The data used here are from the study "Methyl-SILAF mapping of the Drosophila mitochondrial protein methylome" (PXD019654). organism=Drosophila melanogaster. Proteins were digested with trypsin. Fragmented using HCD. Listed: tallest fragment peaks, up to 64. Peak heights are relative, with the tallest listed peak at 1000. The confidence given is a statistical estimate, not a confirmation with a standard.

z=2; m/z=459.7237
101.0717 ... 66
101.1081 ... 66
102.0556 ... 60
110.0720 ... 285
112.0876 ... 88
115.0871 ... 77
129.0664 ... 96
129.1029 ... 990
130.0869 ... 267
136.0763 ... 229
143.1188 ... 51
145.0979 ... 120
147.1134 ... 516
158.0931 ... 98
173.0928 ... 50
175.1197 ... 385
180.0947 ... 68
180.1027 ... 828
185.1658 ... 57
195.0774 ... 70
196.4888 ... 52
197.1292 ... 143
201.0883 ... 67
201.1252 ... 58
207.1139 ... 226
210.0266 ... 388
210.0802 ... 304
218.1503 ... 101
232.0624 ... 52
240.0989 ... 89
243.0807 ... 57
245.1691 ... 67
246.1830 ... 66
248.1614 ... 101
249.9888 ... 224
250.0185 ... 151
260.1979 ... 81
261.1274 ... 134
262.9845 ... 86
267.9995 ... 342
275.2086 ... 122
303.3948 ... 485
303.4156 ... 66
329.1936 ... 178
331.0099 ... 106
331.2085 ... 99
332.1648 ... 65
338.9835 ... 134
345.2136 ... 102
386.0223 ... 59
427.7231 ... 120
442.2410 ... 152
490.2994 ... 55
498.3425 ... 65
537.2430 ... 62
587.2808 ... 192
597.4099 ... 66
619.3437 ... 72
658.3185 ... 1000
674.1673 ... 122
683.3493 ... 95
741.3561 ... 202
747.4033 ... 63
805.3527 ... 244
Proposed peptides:
* IM[Oxidation]AEEGPR - very high, 99%
Monoisotopic mass: 917.4277 Da; Matched intensity: 26%; Cleavages seen: 5 of 7; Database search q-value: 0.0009
Labelled peaks: 175.1197 -> y1, 329.1936 -> y3, 587.2808 -> y5, 658.3185 -> y6, 805.3527 -> y7, 261.1274 -> b2, 332.1648 -> b3, 158.0931 -> y1-NH3, 741.3561 -> y7-CH4SO, 197.1292 -> b2-CH4SO, 427.7231 -> p-CH4SO++, 102.0556 -> E immonium, 112.0876 -> R-NH3 immonium